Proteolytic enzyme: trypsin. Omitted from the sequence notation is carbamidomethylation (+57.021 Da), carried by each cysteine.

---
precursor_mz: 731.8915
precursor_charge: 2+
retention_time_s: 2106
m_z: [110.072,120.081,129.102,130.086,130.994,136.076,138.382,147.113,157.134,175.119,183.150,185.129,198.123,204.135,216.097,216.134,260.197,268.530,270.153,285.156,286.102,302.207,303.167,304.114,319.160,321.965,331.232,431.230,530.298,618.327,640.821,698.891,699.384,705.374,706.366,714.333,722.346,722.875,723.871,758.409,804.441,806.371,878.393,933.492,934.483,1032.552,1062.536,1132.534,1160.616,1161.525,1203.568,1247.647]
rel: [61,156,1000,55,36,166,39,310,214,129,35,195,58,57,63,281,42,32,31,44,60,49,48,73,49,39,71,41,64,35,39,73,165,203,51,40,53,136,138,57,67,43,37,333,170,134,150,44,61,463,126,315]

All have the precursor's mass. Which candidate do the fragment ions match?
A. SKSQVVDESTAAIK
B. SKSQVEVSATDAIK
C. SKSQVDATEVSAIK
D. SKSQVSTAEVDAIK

Choice B (SKSQVEVSATDAIK).

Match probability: 0.99
Assigned peaks: y1-H2O at 129.102 | y9 at 933.492 | y12 at 1247.647 | y1 at 147.113 | b2 at 216.134 | y7 at 705.374 | parent-H2O 2+ at 722.875 | y10 at 1032.552 | b12 at 1203.568 | y3 at 331.232 | y8 at 804.441 | b5 at 530.298 | y11 at 1160.616 | b2-H2O at 198.123 | b7 at 758.409 | y1-NH3 at 130.086 | b3 at 303.167 | b11 at 1132.534 | b3-H2O at 285.156 | y2 at 260.197 | b4 at 431.230